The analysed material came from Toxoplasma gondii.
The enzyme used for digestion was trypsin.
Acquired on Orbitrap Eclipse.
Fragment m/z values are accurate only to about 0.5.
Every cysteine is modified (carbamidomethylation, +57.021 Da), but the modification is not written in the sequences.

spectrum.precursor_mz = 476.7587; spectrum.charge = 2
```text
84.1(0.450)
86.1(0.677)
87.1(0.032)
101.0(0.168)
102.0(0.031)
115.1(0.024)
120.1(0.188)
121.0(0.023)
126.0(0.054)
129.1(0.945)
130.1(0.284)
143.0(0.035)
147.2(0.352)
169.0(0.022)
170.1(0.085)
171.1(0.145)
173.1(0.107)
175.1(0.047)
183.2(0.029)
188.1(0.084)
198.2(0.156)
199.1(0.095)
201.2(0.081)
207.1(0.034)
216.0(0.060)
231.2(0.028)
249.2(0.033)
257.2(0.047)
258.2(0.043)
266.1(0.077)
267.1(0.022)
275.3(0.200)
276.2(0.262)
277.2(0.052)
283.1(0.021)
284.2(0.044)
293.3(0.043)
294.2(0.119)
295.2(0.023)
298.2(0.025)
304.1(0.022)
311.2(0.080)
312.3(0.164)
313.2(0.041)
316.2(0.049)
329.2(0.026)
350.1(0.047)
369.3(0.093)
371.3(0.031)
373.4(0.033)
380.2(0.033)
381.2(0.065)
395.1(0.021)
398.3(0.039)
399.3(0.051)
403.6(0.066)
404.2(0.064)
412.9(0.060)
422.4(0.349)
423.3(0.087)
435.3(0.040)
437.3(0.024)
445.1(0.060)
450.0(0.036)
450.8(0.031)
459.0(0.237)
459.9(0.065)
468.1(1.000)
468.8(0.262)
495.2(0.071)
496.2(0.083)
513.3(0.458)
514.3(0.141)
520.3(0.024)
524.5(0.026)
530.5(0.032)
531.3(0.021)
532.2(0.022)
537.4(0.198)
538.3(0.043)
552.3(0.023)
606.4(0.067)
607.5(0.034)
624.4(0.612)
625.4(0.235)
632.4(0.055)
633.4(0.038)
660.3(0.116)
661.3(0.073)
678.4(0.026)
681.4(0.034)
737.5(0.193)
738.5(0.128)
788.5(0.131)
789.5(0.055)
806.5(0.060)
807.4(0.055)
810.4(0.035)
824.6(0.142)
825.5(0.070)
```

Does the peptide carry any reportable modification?
None to report.

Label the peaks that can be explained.
147.2 y1 +K | 275.3 y2 +K | 422.4 y3 +F | 537.4 y4 +D | 624.4 y5 +S | 737.5 y6 +L | 369.3 y6++ | 824.6 y7 +S | 329.2 b3 +QSL | 678.4 b6 +SDF | 129.1 y1-H2O | 520.3 y4-NH3 | 606.4 y5-H2O | 198.2 b2-H2O | 311.2 b3-H2O | 398.3 b4-H2O | 399.3 b4-NH3 | 513.3 b5-H2O | 660.3 b6-H2O | 788.5 b7-H2O | 101.0 a1 | 188.1 a2 | 468.1 precursor-H2O++ | 86.1 immonium L/I | 120.1 immonium F | 423.3 y3 isotope | 538.3 y4 isotope | 607.5 y5-H2O isotope | 625.4 y5 isotope | 825.5 y7 isotope

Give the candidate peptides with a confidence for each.
QSLSDFKK
Reliability: 0.99
Close rivals: none in contention

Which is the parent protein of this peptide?
Uncharacterized protein (TGME49_244470, S8GFE9), residues 2124 to 2131.

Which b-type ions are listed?
b3 and b6.